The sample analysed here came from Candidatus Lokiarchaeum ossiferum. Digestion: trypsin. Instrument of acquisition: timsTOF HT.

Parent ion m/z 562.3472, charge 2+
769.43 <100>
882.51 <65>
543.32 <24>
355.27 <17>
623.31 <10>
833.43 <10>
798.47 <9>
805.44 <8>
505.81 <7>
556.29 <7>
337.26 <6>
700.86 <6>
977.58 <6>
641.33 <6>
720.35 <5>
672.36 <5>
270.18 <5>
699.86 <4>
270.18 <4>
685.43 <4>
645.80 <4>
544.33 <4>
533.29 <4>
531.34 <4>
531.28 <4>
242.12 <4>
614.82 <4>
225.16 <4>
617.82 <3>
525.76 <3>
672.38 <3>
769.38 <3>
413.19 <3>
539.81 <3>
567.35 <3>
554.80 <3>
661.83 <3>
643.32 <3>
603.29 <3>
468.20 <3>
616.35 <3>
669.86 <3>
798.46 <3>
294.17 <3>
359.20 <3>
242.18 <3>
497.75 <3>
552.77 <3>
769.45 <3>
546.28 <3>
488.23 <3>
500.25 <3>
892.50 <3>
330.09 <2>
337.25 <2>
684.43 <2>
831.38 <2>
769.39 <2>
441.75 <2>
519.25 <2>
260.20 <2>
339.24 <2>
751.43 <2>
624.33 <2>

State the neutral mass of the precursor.
Computed: 1122.680 Da. Method: (m/z − 1.00728) × 2.

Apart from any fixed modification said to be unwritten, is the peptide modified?
No, none to report.

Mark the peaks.
- y2, 260.20
- y4, 543.32
- y5, 672.38
- y6, 769.43
- y7, 882.51
- y7^2, 441.75
- y8^2, 505.81
- b3, 355.27
- b8, 977.58
- y6-H2O, 751.43
- b2-NH3, 225.16
- b3-H2O, 337.26
- internal KLP, 339.24

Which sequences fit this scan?
1. LKLPEPWIK (almost certain)